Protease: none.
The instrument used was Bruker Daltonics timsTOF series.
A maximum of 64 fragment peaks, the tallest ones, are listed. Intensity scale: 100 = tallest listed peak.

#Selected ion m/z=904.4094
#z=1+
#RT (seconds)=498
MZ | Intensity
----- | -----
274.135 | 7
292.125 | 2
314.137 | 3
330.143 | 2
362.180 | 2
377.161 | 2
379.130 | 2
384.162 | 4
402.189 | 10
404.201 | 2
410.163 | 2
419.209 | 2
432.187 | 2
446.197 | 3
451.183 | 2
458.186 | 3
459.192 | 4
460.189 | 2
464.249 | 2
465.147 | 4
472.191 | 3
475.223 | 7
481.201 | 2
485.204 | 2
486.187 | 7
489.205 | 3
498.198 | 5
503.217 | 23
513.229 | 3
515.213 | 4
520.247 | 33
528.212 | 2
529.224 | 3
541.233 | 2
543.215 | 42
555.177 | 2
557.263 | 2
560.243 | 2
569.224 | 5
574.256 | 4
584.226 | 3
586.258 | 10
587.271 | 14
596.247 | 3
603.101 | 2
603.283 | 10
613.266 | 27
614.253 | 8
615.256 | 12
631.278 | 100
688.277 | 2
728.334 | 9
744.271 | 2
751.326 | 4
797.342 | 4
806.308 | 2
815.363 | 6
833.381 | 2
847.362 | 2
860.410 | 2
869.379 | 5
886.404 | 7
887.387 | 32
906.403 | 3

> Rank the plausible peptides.
GPYGGAQPSA (99%)

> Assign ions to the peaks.
mz,ion
274.135,y3
314.137,internal-GGAQ
402.189,y4
432.187,b5
446.197,internal-PYGGA
475.223,a6
485.204,b6-H2O
503.217,b6
513.229,y6-NH3
574.256,internal-PYGGAQ
587.271,y7
603.283,a7
613.266,b7-H2O
614.253,b7-NH3
631.278,b7
728.334,b8
797.342,b9-H2O
815.363,b9
847.362,y9
886.404,precursor-H2O
887.387,precursor-NH3

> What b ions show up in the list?
b5, b6, b7, b8 and b9.

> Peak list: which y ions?
y3, y4, y7 and y9.

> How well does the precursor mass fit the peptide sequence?
The calculated m/z equals 904.4159; accordingly, the error equals -7.2 ppm.